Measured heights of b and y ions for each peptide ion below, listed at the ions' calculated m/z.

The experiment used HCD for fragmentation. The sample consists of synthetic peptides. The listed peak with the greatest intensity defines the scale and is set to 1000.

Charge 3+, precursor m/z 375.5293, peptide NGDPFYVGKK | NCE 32
147.113 (630) (y1)
166.618 (52) (y3^2)
172.072 (205) (b2)
216.152 (117) (y4^2)
275.208 (165) (y2)
287.099 (170) (b3)
297.684 (164) (y5^2)
332.229 (1000) (y3)
371.218 (97) (y6^2)
384.151 (115) (b4)
419.745 (749) (y7^2)
431.298 (675) (y4)
477.258 (10) (y8^2)
505.769 (28) (y9^2)
531.220 (43) (b5)
594.361 (682) (y5)
694.283 (14) (b6)
741.429 (437) (y6)
838.482 (82) (y7)

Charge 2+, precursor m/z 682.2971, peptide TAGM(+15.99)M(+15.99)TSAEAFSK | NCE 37
147.113 (361) (y1)
173.092 (462) (b2)
230.114 (646) (b3)
234.145 (1000) (y2)
377.149 (186) (b4)
381.213 (611) (y3)
452.250 (662) (y4)
494.226 (44) (y9^2)
524.184 (30) (b5)
581.293 (331) (y5)
596.255 (16) (y11^2)
625.232 (12) (b6)
652.330 (366) (y6)
712.264 (10) (b7)
739.362 (725) (y7)
840.410 (656) (y8)
912.344 (17) (b9)
983.381 (16) (b10)
987.445 (298) (y9)
1191.502 (20) (y11)

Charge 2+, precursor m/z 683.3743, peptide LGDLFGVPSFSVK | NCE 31
147.113 (59) (y1)
171.113 (67) (b2)
246.181 (21) (y2)
286.140 (961) (b3)
333.213 (70) (y3)
399.224 (129) (b4)
480.282 (26) (y4)
484.266 (12) (y9^2)
546.292 (87) (b5)
567.314 (33) (y5)
603.314 (29) (b6)
664.366 (1000) (y6)
702.382 (70) (b7)
763.435 (105) (y7)
820.456 (858) (y8)
967.525 (623) (y9)
1080.609 (72) (y10)
1195.636 (22) (y11)
1252.657 (59) (y12)

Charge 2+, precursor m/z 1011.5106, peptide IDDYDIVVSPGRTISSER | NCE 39
175.119 (918) (y1)
229.118 (214) (b2)
344.145 (582) (b3)
507.209 (175) (b4)
594.820 (120) (y11^2)
622.235 (664) (b5)
644.354 (109) (y12^2)
692.357 (146) (y6)
700.896 (1000) (y13^2)
735.320 (145) (b6)
839.942 (424) (y15^2)
897.455 (187) (y16^2)
1002.533 (114) (y9)

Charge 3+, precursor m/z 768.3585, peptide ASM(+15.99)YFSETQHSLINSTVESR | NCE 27
159.076 (64) (b2)
262.151 (138) (y2)
306.112 (235) (b3)
391.194 (64) (y3)
490.262 (63) (y4)
591.310 (67) (y5)
621.826 (109) (y11^2)
643.261 (64) (b11^2)
678.342 (165) (y6)
736.379 (188) (y13^2)
792.385 (395) (y7)
800.900 (141) (y14^2)
844.416 (787) (y15^2)
905.469 (255) (y8)
917.950 (892) (y16^2)
999.482 (1000) (y17^2)
1018.553 (89) (y9)
1073.000 (138) (y18^2)
1105.585 (132) (y10)
1242.644 (132) (y11)

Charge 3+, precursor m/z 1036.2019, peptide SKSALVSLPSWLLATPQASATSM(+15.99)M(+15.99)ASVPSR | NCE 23
175.119 (52) (y1)
359.204 (1000) (y3)
374.203 (33) (b4)
458.272 (75) (y4)
487.287 (58) (b5)
545.304 (64) (y5)
586.356 (119) (b6)
616.341 (32) (y6)
635.364 (44) (b12^2)
776.858 (731) (y15^2)
786.472 (194) (b8)
827.382 (149) (y16^2)
919.443 (46) (y18^2)
997.444 (103) (y9)
1098.492 (140) (y10)
1156.636 (74) (b11)
1161.067 (88) (y22^2)
1169.529 (103) (y11)
1256.561 (96) (y12)
1269.720 (59) (b12)
1327.598 (89) (y13)
1374.701 (74) (b27^2)
1382.804 (81) (b13)
1453.841 (65) (b14)
1552.709 (335) (y15)
1554.889 (222) (b15)

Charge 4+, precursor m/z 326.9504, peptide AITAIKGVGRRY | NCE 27
182.081 (4) (y1)
185.128 (59) (b2)
276.156 (5) (y4^2)
279.168 (6) (y7^3)
286.176 (24) (b3)
316.863 (52) (y8^3)
323.206 (3) (b10^3)
325.690 (7) (y5^2)
328.211 (14) (b7^2)
338.182 (9) (y2)
340.542 (162) (y9^3)
354.201 (251) (y6^2)
374.224 (478) (y10^3)
406.255 (7) (b9^2)
411.919 (35) (y11^3)
418.248 (648) (y7^2)
470.297 (22) (b5)
474.791 (1000) (y8^2)
510.309 (788) (y9^2)
551.305 (5) (y4)
560.833 (657) (y10^2)
707.395 (18) (y6)
835.490 (5) (y7)